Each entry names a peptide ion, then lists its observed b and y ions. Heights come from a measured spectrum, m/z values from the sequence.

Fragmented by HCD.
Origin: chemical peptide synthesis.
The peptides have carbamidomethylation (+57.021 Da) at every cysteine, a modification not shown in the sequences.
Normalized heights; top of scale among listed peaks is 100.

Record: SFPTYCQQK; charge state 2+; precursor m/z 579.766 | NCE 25
235.108/6 [b2]  462.716/100 [y7++]
536.250/1 [y8++]  563.261/2 [y4]
726.324/4 [y5]  827.372/4 [y6]
924.424/20 [y7]

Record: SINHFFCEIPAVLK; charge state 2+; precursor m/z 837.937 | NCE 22
147.113/16 [y1]  201.123/4 [b2]
260.197/39 [y2]  359.265/6 [y3]
452.225/34 [b4]  527.355/77 [y5]
574.763/5 [b9++]  599.294/56 [b5]
623.290/4 [b10++]  640.439/17 [y6]
658.808/25 [b11++]  680.858/59 [y11++]
708.342/34 [b12++]  737.879/97 [y12++]
746.362/29 [b6]  764.884/12 [b13++]
769.482/5 [y7]  906.393/5 [b7]
929.512/21 [y8]  1035.435/23 [b8]
1076.581/72 [y9]  1148.519/100 [b9]
1223.649/51 [y10]  1316.609/13 [b11]
1360.708/5 [y11]  1415.678/31 [b12]
1528.762/14 [b13]

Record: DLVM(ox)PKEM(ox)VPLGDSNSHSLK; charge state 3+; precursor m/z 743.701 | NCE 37
147.113/18 [y1]  229.118/92 [b2]
260.197/6 [y2]  328.187/51 [b3]
347.229/21 [y3]  472.725/3 [y9++]
475.222/23 [b4]  484.288/21 [y4]
488.728/6 [b8++]  529.267/5 [y10++]
571.320/21 [y5]  577.794/19 [y11++]
685.363/13 [y6]  700.370/3 [b6]
772.395/36 [y7]  829.412/23 [b7]
877.941/4 [y16++]  887.422/18 [y8]
944.443/100 [y9]  976.448/25 [b8]
1057.527/43 [y10]  1075.516/14 [b9]
1154.580/77 [y11]  1253.648/5 [y12]

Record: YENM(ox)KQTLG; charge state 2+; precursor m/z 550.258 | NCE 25
189.123/52 [y2]  290.171/11 [y3]
293.113/76 [b2]  404.205/26 [y7++]
405.676/3 [b6++]  407.156/12 [b3]
456.200/66 [b7++]  468.726/11 [y8++]
512.742/57 [b8++]  546.325/18 [y5]
554.192/17 [b4]  682.286/8 [b5]
693.360/10 [y6]  807.403/100 [y7]
810.345/25 [b6]  911.393/81 [b7]
936.445/17 [y8]

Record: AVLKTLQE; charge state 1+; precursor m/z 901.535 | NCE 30
171.113/38 [b2]  276.119/16 [y2]
284.197/46 [b3]  389.203/5 [y3]
412.292/50 [b4]  490.251/5 [y4]
513.340/100 [b5]  618.346/58 [y5]
626.424/54 [b6]  731.430/38 [y6]
754.482/33 [b7]

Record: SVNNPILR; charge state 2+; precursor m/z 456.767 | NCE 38
175.119/100 [y1]  187.108/24 [b2]
249.674/6 [y4++]  288.203/24 [y2]
301.151/6 [b3]  401.287/8 [y3]
498.340/86 [y4]  612.383/29 [y5]
726.426/90 [y6]  738.414/3 [b7]

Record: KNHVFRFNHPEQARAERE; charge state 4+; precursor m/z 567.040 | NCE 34
148.060/37 [y1]  243.145/9 [b2]
304.162/4 [y2]  380.204/4 [b3]
408.202/4 [y10+++]  430.223/13 [y7++]
504.241/7 [y4]  543.270/37 [y9++]
547.273/9 [y13+++]  590.810/7 [b9++]
596.296/35 [y14+++]  611.800/9 [y10++]
629.319/54 [y15+++]  668.821/4 [y11++]
675.005/100 [y16+++]  703.857/2 [b11++]
713.019/89 [y17+++]  742.355/7 [y12++]